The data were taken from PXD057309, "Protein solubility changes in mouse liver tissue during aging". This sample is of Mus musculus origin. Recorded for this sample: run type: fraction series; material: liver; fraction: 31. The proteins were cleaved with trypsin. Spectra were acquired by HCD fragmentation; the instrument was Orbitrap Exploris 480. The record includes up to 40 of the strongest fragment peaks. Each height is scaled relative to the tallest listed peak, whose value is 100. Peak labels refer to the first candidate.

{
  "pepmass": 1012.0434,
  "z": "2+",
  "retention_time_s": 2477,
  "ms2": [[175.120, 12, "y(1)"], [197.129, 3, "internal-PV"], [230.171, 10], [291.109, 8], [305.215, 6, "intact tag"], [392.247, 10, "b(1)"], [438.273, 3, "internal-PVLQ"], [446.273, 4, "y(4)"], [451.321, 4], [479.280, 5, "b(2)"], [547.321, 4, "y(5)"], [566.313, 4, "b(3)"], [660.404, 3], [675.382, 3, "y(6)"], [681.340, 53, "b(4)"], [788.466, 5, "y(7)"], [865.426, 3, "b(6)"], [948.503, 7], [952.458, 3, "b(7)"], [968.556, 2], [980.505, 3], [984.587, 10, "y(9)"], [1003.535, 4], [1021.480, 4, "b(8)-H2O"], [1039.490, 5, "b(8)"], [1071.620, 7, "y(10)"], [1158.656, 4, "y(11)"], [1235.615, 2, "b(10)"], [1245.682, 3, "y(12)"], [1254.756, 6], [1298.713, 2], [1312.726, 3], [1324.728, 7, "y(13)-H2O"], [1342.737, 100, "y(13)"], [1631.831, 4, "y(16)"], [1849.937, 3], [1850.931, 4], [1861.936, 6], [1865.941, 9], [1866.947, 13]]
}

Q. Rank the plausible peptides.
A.
1) (tmtpro)-SSSDPSSSPVLQTSLAR 99%

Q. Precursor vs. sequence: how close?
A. +8.3 ppm, based on a calculated m/z of 1012.0350.

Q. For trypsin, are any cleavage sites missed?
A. The peptide contains none.